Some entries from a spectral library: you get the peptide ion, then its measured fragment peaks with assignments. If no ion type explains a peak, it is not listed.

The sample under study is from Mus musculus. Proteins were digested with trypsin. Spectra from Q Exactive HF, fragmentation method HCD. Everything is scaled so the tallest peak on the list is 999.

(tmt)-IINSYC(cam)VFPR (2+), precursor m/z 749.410
120.081	167	F immonium
133.043	163	C(cam) immonium
136.076	208	Y immonium
158.092	92	y1-NH3
175.119	134	y1
228.134	49	internal-IN
230.170	999	tag ion
232.111	63	internal-C(cam)V-CO
255.145	309	y2-NH3
260.106	60	internal-C(cam)V
272.172	178	y2
315.259	308	a1
343.254	339	b1
365.145	67	internal-NSY
402.214	99	y3-NH3
419.240	66	y3
456.338	130	b2
518.309	66	y4
570.381	140	b3
639.404	55	b4-H2O
657.414	232	b4
792.482	54	a5
820.477	165	b5
952.512	93	a6
980.508	189	b6
1042.478	92	y8
1155.561	181	y9
Assignment confidence: 99%

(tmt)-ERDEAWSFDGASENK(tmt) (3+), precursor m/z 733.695
120.081	443	F immonium
159.092	544	W immonium
173.056	106	internal-DG
207.113	181	internal-SF-CO
230.170	999	tag ion
235.108	87	internal-SF
263.103	48	internal-FD
315.675	47	b3++
376.275	287	y1
380.195	86	b4++
415.713	40	b5++
473.293	117	y2-NH3
490.319	428	y2
508.753	49	b6++
552.271	82	b7++
613.313	120	b3-NH3
619.361	149	y3
630.342	84	b3
683.317	78	b9++
706.393	338	y4
742.357	152	b4-NH3
759.383	92	b4
777.431	95	y5
813.395	230	b5-NH3
834.453	174	y6
949.479	116	y7
1365.624	40	b9
Assignment confidence: 99%

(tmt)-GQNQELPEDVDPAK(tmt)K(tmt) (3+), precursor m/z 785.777
230.170	999	tag ion
287.192	155	b1
342.129	180	internal-PED
376.275	322	y1
387.255	131	a2
415.250	172	b2
451.315	759	y4++
526.354	59	internal-PAK(tmt)
529.294	232	b3
629.356	63	a4
657.352	261	b4
769.365	65	b5-NH3
871.482	172	a6
899.478	346	b6
901.623	546	y4
1240.601	141	b9
1454.692	183	b11
Assignment confidence: 99%

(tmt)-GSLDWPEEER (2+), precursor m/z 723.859
158.093	186	y1-NH3
159.092	199	W immonium
175.119	477	y1
199.108	58	internal-PE-CO
227.103	131	internal-PE
230.170	861	tag ion
259.092	48	internal-EE
287.135	45	y2-NH3
287.191	58	b1
304.161	435	y2
356.145	102	internal-PEE
374.224	187	b2
433.204	119	y3
459.312	55	a3
487.308	51	b3
602.335	999	b4
642.272	50	y5-NH3
659.299	61	y5
760.419	112	a5
788.414	110	b5
828.349	40	y6-NH3
845.379	574	y6
Assignment confidence: 99%